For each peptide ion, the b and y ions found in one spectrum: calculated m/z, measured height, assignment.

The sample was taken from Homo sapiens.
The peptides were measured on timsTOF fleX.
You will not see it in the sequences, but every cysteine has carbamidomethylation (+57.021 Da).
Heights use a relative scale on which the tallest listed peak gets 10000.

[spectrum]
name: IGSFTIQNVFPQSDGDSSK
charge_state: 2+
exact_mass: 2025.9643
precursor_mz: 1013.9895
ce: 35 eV
       m/e   Relative        ion
   493.225       9717         y5
   506.261       5776         b5
   608.252       4929         y6
   619.345       9858         b6
   695.284       6763         y7
   747.404       6621         b7
   861.446       9014         b8
   920.396      10000         y9
  1067.464       3943        y10
  1280.575       3098        y12

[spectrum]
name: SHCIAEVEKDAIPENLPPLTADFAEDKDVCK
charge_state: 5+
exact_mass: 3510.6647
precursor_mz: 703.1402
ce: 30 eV
       m/e   Relative        ion
   225.098       3953         b2
   385.129       1888         b3
   406.212       3245         y3
   498.213       2035         b4
   521.239       1445         y4
   569.250       2272         b5
   585.266       2124      b10++
   620.785       2537      b11++
   649.334       1681         y5
   677.327       2803      b12++
   698.293        826         b6
   699.814       2654      y12++
   725.853       1976      b13++
   756.356       1858      y13++
   764.361       2686         y6
   790.375       3040      b14++
   797.361        679         b7
   804.882       1445      y14++
   847.396       6343      b15++
   853.409      10000      y15++
   903.938       1475      b16++
   909.951       2449      y16++
   926.404       1327         b8
   964.440       1387         y8
  1054.499        561         b9
  1080.020        266      y19++
  1111.509       1387         y9
  1169.526        649        b10
  1240.563       1357        b11
  1274.623       1151      b23++
  1353.647       1327        b12

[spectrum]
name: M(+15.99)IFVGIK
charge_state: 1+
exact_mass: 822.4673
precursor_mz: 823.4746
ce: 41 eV
       m/e   Relative        ion
   261.127      10000         b2
   317.218       6084         y3
   408.195       4917         b3
   416.287       4583         y4
   507.264       5415         b4
   563.355       3584         y5
   564.285       4834         b5
   676.439       4666         y6
   677.369       4500         b6

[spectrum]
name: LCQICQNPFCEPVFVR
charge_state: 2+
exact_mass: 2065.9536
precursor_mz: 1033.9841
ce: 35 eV
       m/e   Relative        ion
   617.377       5620         y5
   675.295       6182         b5
   803.354      10000         b6
   917.397       4944         b7
  1321.549       1011        b10

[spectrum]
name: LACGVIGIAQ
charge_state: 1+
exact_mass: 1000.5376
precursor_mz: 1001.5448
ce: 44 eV
       m/e   Relative        ion
   402.181       3333         b4
   501.249       7119         b5
   501.303       4646         y5
   614.333       6162         b6
   657.393       2627         y7
   671.354       7979         b7
   784.439      10000         b8
   817.424       4395         y8
   855.476       4646         b9

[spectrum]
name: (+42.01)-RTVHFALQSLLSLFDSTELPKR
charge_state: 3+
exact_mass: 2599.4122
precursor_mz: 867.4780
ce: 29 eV
       m/e   Relative        ion
   300.167       6904         b2
   646.846       2969      y11++
   828.467       4258      b14++
   867.475       7676      y15++
   867.484      10000         b7
   945.500       2194         y8
  1033.070       4709      y18++
  1151.134       9741      y20++

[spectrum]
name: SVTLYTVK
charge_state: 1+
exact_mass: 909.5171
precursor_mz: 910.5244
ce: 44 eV
       m/e   Relative        ion
   288.155       4517         b3
   347.229       4436         y3
   510.292       3628         y4
   564.303       3953         b5
   623.376       3953         y5
   665.350       5889         b6
   724.424      10000         y6
   764.419       3953         b7

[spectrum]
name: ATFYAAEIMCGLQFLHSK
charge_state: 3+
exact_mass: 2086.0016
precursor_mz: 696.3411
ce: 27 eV
       m/e   Relative        ion
   371.204       2294         y3
   483.224       5503         b4
   631.356       5322         y5
   731.863       4036      y12++
   802.900       7798      y14++
   872.499       2385         y7
   884.431       2935      y15++
   957.966       6147      y16++
  1008.490      10000      y17++
  1220.591        826        y10

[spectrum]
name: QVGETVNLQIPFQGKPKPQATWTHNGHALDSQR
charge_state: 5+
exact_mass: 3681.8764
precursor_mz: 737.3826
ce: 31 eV
       m/e   Relative        ion
   228.134       7105         b2
   390.210       8291         y3
   515.246       3158         b5
   614.314       8291         b6
   618.321       8688         y5
   689.358       2632         y6
   711.337       3684      y12++
   728.357       8947         b7
   826.417       4607         y7
   841.441       6842         b8
   868.970       1184      b16++
   969.500       5526         b9
  1022.509      10000      y18++
  1134.540       6976        y10
  1235.588       9474        y11

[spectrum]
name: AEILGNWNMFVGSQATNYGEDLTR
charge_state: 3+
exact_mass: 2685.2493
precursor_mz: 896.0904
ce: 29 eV
       m/e   Relative        ion
   201.087       5000         b2
   276.167       3406         y2
   314.171       1594         b3
   427.255       3767         b4
   484.228       6304       y8++
   504.278       2463         y4
   570.270      10000      y10++
   598.320       3914         b6
   633.320       4058         y5
   634.299       5508      y11++
   690.342       6738         y6
   706.326       4275      y13++
   755.860       5796      y14++
   784.399       3333         b7
   829.394       4204      y15++
   853.405       4058         y7
   894.915       3044      y16++
   898.442       4421         b8
   967.448       3696         y8
  1029.482       3479         b9
  1044.976       3550      y18++
  1068.496       2754         y9
  1130.508       3840      y20++
  1139.533       2174        y10
  1176.551       5435        b10
  1187.050       6304      y21++
  1275.619       3333        b11
  1332.641       2463        b12
  1411.645       1812        y13

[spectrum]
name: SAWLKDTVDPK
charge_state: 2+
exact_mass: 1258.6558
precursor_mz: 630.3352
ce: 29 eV
       m/e   Relative        ion
   701.362      10000         b6
   802.409       9546         b7
   802.430       6514         y7
   915.515       5757         y8
  1016.505       8940         b9
  1101.594       6060         y9

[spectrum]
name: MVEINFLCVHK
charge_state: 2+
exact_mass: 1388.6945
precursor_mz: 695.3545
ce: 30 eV
       m/e   Relative        ion
   284.172       5557         y2
   360.159       5874         b3
   473.243       9521         b4
   543.271       8252         y4
   587.286       8569         b5
   656.355       9365         y5
   803.423      10000         y6
   917.466       3491         y7
  1030.550       7935         y8
  1159.593       9365         y9
  1243.596       2380        b10

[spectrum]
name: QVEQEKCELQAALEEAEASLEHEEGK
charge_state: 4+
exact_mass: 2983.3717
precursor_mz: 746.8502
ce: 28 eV
       m/e   Relative        ion
   462.219       2515         y4
   485.235       4072         b4
   516.227       4011       b8++
   564.762       4492      y10++
   572.769       6709       b9++
   599.278       2216         y5
   600.281       5747      y11++
   614.278       5088         b5
   636.798       7783      b10++
   664.802       3772      y12++
   672.317       4551      b11++
   707.835       4971      b12++
   728.321       4370         y6
   729.323      10000      y13++
   785.865       3892      y14++
   821.384       4131      y15++
   828.898       4072      b14++
   856.902       8804      y16++
   902.404       3594         b7
   920.932       8325      y17++
   928.437       2695         y8
   977.474       6289      y18++
   999.474        539         y9
  1122.010       2815      y20++
  1128.517       3474        y10
  1144.530        539         b9
  1328.596       1917        y12
  1457.639       2754        y13

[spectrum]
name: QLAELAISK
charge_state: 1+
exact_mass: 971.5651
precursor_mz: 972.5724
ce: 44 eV
       m/e   Relative        ion
   347.229       4148         y3
   555.314       3630         b5
   626.351       6372         b6
   660.393       6221         y6
   731.430       5259         y7
   739.435      10000         b7